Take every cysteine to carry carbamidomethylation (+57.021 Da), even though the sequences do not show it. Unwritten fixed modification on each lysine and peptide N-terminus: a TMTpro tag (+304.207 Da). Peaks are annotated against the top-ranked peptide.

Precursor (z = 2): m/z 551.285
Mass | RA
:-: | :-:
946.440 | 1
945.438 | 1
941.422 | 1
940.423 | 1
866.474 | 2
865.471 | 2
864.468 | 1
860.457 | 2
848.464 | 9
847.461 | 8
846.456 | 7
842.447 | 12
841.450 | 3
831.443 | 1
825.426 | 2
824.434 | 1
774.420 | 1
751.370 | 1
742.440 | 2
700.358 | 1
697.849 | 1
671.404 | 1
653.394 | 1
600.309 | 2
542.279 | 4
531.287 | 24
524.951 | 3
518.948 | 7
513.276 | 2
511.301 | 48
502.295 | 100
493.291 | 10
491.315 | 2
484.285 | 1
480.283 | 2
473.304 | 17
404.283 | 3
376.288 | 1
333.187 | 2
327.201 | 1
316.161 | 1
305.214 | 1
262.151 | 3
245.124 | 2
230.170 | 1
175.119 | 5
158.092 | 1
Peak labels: 175.119 y1 +R, 262.151 y2 +S, 333.187 y3 +A, 531.287 y5 +PT, 404.283 b1 +V, 158.092 y1-NH3, 245.124 y2-NH3, 316.161 y3-NH3, 513.276 y5-H2O, 600.309 y6-H3PO4, 473.304 b2-H3PO4, 671.404 b4-H3PO4, 751.370 b4-H2O, 742.440 b5-H3PO4, 376.288 a1, 502.295 p-H3PO4^2, 542.279 p-H2O^2, 305.214 tag ion
Best match: VS[Phospho]PTASR, confident, 99%
Modifications: phosphorylation on S2
Backbone bonds with an ion: 5 of 6
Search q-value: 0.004
Organism: Homo sapiens

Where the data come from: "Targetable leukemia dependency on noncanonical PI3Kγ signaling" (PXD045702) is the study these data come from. Organism: Homo sapiens. Urea lysis, reduction/alkylation, LysC/trypsin digestion, TMTpro-18plex labelling, Fe-NTA phosphopeptide enrichment (mini-phos), StageTip desalting; nanoLC on Accucore C18 column, Orbitrap Fusion Lumos with FAIMSpro, high-resolution MS2. Sample conditions: extract: phosphopeptide enrichment (Fe-NTA). The protein sample was treated with trypsin for digestion. The instrument in this experiment was Orbitrap Fusion Lumos; ions were fragmented by HCD.